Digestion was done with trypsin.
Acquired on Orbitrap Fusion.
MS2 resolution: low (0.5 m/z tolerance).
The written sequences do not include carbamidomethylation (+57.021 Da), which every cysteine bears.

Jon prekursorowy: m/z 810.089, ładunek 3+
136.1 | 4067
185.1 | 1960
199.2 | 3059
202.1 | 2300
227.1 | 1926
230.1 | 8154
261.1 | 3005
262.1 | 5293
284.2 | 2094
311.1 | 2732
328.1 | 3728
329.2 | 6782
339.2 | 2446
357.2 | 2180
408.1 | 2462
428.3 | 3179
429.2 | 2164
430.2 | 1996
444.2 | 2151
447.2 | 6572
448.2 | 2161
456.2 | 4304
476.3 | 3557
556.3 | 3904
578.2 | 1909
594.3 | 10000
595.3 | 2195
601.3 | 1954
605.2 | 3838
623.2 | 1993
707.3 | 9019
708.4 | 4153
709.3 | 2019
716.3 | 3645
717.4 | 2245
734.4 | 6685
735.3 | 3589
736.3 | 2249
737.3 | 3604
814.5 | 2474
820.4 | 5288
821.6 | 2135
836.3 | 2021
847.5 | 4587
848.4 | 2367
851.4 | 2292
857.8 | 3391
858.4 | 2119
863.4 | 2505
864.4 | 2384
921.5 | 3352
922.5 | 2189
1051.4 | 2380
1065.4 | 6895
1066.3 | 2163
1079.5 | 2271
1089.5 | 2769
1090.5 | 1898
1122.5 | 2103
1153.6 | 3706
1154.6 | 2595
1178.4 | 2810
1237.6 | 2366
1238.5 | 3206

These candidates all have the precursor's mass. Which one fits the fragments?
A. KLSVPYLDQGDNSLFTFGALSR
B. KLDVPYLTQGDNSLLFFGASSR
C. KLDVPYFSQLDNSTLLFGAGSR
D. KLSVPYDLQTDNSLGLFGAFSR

(C)
Matching the b and y ions to the spectrum gives 5 for A, 4 for B, 12 for C and 3 for D.

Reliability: almost certain, 99%
Annotated peaks:
262.1 y2
447.2 y5
594.3 y6
707.3 y7
820.4 y8
921.5 y9
1122.5 y11
1237.6 y12
357.2 b3
456.2 b4
716.3 b6
863.4 b7
339.2 b3-H2O
329.2 a3
136.1 immonium Y
448.2 y5 M+1
595.3 y6 M+1
708.4 y7 M+1
821.6 y8 M+1
922.5 y9 M+1